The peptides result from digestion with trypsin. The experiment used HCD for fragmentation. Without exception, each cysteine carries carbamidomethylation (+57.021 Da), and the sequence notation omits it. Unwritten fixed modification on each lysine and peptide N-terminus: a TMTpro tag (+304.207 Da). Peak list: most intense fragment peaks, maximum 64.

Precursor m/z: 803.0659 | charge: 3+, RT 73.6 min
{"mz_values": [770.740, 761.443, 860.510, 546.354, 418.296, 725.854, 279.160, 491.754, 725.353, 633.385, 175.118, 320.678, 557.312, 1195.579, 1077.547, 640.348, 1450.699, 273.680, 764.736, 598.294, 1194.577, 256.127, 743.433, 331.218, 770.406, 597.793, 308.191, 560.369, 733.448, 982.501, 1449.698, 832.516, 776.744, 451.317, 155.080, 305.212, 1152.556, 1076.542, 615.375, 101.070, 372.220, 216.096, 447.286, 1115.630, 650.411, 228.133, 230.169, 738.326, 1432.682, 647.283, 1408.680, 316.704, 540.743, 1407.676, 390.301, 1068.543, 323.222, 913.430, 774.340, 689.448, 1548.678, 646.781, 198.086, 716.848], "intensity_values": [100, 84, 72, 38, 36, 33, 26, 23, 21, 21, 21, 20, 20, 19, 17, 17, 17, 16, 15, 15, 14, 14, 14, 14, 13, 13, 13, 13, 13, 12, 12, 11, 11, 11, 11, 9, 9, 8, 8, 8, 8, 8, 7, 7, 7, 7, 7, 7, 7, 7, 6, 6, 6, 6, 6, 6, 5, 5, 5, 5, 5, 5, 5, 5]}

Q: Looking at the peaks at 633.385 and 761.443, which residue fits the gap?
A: The gap amounts to 128.058; the matching residue is glutamine (Q) at residue mass 128.059.

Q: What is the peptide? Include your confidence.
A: LQSQVPGTPDAGVDT[Phospho]PERR, probability 99%

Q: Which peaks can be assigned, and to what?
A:
101.070,immonium Q
155.080,internal PG
175.118,y1
198.086,internal QS-H2O
216.096,internal QS
228.133,internal QV
256.127,internal PGT
279.160,y4^2+
305.212,intact tag
320.678,y5-H3PO4^2+
331.218,y2
390.301,a1
418.296,b1
491.754,y9-H3PO4^2+
540.743,y9^2+
546.354,b2
557.312,y4
597.793,y11-H3PO4^2+
598.294,y11-H3PO4^2+ isotope
615.375,b3-H2O
633.385,b3
640.348,y5-H3PO4
646.781,y11^2+
647.283,y11^2+ isotope
725.353,y14-H3PO4^2+
725.854,y14-H3PO4^2+ isotope
733.448,a4
738.326,y5
743.433,b4-H2O
761.443,b4
770.406,prec-H3PO4^3+
774.340,y14^2+
832.516,a5
860.510,b5
982.501,y9-H3PO4
1115.630,b8
1194.577,y11-H3PO4
1195.579,y11-H3PO4 isotope
1449.698,y14-H3PO4
1450.699,y14-H3PO4 isotope